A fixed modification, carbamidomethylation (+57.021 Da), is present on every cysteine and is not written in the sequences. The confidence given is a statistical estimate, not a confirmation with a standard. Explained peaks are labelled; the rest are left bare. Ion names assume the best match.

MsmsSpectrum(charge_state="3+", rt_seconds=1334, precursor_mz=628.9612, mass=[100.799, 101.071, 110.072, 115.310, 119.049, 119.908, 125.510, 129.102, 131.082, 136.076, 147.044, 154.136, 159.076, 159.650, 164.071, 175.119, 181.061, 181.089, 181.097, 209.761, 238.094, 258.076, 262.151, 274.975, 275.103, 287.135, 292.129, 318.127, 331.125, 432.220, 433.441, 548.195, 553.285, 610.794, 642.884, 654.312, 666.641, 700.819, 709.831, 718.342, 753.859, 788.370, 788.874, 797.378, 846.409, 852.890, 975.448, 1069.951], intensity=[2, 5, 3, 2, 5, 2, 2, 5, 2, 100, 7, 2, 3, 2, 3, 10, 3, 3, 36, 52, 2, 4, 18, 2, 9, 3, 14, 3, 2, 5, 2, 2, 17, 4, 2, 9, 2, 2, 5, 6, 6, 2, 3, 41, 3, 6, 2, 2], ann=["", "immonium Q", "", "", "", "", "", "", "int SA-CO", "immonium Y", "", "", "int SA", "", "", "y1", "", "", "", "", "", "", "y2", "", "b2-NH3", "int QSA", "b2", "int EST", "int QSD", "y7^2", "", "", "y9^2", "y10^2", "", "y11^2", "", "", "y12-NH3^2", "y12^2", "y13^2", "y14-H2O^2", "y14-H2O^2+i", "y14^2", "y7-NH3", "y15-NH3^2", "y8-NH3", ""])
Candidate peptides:
* YQSAQSDLESTQRESR [99%]
Mods: none
Error: +0.4 ppm
Cleavages seen: 9 of 15
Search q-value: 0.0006
Measured neutral mass: 1883.862 Da
Residues whose order the peaks leave open: Y1-Q2, L8-E9, S10-E14

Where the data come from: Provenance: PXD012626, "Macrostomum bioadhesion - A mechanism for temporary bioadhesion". The biological source of the sample is Macrostomum lignano. Sample details: strain: DV1. Protease: trypsin. How were the spectra acquired? On Q Exactive, using HCD.